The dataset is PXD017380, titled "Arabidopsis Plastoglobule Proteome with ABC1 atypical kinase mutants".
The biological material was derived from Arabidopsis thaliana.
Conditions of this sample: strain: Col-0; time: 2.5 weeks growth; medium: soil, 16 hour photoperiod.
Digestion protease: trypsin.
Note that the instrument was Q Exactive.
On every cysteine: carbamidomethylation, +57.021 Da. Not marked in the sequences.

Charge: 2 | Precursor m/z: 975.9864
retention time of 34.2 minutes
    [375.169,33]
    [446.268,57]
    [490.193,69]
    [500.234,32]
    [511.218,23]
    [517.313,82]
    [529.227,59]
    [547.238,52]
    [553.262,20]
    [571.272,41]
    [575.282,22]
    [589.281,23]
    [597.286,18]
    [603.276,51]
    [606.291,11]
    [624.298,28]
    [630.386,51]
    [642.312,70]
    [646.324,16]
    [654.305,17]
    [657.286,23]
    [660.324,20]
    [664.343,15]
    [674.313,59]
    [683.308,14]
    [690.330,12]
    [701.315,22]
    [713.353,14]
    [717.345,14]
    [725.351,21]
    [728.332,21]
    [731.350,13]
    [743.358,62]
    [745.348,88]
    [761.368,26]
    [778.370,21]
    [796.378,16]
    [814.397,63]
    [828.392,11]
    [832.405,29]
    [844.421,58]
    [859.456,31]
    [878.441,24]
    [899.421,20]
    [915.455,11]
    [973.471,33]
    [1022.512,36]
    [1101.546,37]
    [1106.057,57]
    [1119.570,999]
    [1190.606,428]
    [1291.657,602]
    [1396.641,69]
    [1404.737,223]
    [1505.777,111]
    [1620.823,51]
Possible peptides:
1. AATSDTLTAPYNDIAAVEK [0.99]
PTMs: none; Error: +0.0 ppm; Matched intensity: 78%; Bonds covered: 10 of 18; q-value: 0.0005; Neutral mass: 1949.958 Da; Residues the ladder does not order: A1-S4, N12-D13, I14-A15, A16-K19
Fragment assignments:
1119.570 y(10)
1291.657 y(12)
1190.606 y(11)
1404.737 y(13)
1505.777 y(14)
642.312 b(7)-H2O
490.193 internal PYND
814.397 b(9)-H2O
743.358 b(8)-H2O
674.313 internal PYNDIA
529.227 b(6)-H2O
446.268 y(4)
547.238 b(6)
1620.823 y(15)
630.386 y(6)
603.276 internal PYNDI
1101.546 y(10)-H2O
1022.512 y(9)
375.169 internal PYN
859.456 y(8)
832.405 b(9)
761.368 b(8)
660.324 b(7)
646.324 y(12)^2+